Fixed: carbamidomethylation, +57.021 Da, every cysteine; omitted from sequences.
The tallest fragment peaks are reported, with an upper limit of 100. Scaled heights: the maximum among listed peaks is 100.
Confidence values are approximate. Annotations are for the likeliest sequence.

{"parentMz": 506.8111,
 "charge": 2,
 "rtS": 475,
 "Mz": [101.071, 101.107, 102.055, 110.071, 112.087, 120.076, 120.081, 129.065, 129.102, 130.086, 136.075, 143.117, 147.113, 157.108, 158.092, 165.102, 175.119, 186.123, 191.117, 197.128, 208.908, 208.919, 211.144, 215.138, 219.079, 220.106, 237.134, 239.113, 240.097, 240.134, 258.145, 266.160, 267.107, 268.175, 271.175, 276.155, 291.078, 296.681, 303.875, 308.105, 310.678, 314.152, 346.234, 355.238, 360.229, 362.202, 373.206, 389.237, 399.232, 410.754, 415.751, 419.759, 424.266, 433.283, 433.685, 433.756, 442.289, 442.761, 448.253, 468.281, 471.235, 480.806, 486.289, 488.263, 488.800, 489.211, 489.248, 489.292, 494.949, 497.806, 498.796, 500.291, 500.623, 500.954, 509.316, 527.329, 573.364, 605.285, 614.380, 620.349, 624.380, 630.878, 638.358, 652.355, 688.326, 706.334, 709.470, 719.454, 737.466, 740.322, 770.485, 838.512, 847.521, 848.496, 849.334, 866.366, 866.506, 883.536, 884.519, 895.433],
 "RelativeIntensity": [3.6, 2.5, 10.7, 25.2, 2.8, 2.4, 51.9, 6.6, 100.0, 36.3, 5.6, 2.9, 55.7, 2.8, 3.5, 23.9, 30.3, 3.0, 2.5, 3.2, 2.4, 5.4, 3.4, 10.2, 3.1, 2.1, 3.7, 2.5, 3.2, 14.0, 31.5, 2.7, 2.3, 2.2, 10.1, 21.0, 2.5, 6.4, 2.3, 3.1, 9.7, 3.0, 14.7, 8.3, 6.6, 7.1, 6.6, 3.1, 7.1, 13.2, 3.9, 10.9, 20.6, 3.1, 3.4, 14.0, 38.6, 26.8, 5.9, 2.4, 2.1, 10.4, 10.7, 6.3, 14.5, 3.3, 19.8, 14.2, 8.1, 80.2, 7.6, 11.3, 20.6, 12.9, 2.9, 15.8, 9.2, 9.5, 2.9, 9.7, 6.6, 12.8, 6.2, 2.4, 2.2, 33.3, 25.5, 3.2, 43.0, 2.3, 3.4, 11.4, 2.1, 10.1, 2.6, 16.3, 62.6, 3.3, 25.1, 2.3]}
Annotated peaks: {"101.107": "imm K", "102.055": "a1", "112.087": "imm R-NH3", "129.102": "y1-H2O", "130.086": "y1-NH3", "147.113": "y1", "215.138": "a2", "258.145": "y2-H2O", "276.155": "y2", "360.229": "b6-H2O(2+)", "389.237": "y3", "399.232": "b3", "433.283": "y7-H2O(2+)", "433.756": "b7(2+)", "442.289": "y7(2+)", "468.281": "y4-H2O", "486.289": "y4", "497.806": "precursor-H2O(2+)", "509.316": "b4-H2O", "527.329": "b4", "614.380": "y5", "624.380": "b5", "709.470": "a6", "719.454": "b6-H2O", "737.466": "b6", "770.485": "y6", "838.512": "a7", "848.496": "b7-H2O", "866.506": "b7"}
Assignment: ELRKPLEK (prob. 99%)
Modifications: none
Calculated monoisotopic mass: 1011.6077 Da
Explained intensity: 49%
Bonds covered: 7 of 7
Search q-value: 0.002
From protein: Catenin delta-1 (CTNND1, O60716)
Taxon: Homo sapiens
Precursor neutral mass: 1011.608 Da
Order not shown by the fragments: none

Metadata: Sample: Homo sapiens. The sample was digested using trypsin. Note that the data were acquired on Q Exactive with HCD fragmentation.